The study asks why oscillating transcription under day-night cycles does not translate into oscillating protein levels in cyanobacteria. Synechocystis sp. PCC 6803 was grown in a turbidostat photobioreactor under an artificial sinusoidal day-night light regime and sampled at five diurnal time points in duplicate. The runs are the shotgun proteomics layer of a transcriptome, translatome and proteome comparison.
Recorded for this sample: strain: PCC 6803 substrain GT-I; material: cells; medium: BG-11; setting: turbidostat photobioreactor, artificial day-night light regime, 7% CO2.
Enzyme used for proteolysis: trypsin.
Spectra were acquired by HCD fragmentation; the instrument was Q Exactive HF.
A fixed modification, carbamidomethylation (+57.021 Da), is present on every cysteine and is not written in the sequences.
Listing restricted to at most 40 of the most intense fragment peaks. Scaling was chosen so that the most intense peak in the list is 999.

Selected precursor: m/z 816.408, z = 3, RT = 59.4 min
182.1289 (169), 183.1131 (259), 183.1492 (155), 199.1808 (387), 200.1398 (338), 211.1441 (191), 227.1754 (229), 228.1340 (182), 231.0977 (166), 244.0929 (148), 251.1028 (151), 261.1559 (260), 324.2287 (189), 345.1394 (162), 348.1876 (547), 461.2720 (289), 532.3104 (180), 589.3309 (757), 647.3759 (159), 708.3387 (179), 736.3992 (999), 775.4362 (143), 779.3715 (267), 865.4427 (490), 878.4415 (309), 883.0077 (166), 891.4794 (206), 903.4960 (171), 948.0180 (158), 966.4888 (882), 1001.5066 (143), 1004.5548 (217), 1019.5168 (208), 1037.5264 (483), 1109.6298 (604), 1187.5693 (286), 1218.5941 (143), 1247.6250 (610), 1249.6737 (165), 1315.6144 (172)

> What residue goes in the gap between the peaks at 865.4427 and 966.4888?
With a residue mass of 101.0477, threonine (T) matches the gap of 101.0461.

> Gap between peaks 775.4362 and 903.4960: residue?
The gap amounts to 128.0598; the matching residue is glutamine (Q) at residue mass 128.0586.

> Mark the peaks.
261.1559 → y3 +GGK
348.1876 → y4 +S
461.2720 → y5 +L
532.3104 → y6 +A
589.3309 → y7 +G
736.3992 → y8 +F
865.4427 → y9 +E
966.4888 → y10 +T
1037.5264 → y11 +A
1315.6144 → y13 +DY
227.1754 → b2 +LL
647.3759 → b6
775.4362 → b7 +Q
903.4960 → b8 +Q
1247.6250 → b11 +TQD
1019.5168 → y11-H2O
199.1808 → a2
231.0977 → internal TE
244.0929 → internal QD
345.1394 → internal TQD

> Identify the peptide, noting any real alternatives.
LLGSLYQQTQDYATEFGALSGGK (99%)

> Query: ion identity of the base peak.
m/z 736.3992 is labelled y8, which refers to the last 8 residues (FGALSGGK), charge 1+.